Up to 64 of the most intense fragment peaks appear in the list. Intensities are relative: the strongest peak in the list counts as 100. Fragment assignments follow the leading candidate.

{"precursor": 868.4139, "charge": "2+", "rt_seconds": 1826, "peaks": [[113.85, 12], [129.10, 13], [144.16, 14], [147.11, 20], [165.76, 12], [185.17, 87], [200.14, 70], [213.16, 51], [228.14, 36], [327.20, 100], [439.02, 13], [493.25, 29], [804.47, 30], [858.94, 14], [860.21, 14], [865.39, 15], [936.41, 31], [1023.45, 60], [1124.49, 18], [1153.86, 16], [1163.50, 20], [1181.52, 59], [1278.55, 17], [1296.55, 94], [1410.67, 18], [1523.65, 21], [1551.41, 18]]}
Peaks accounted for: 129.10: y1-H2O | 147.11: y1 | 185.17: a2 | 200.14: internal NL-CO | 213.16: b2 | 228.14: internal NL | 327.20: b3 | 493.25: y4 | 865.39: y7 | 936.41: y8 | 1023.45: y9 | 1124.49: y10 | 1163.50: y11-H2O | 1181.52: y11 | 1278.55: y12-H2O | 1296.55: y12
Interpretation: LVNLDGTSANEENTMK
Certainty: very strong
Calculated monoisotopic mass: 1734.8094 Da | Explained intensity: 80% | Observed mass: 1734.813 Da | Stretches of unproven order: L1-V2, N10-E12, N13-M15

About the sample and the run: Biological source: Saccharomyces cerevisiae. Conditions of this sample: material: mitochondria; genotype: wild type; method: Orbitrap Exploris 480, DDA positive mode. enzyme=trypsin. The data were collected using HCD fragmentation.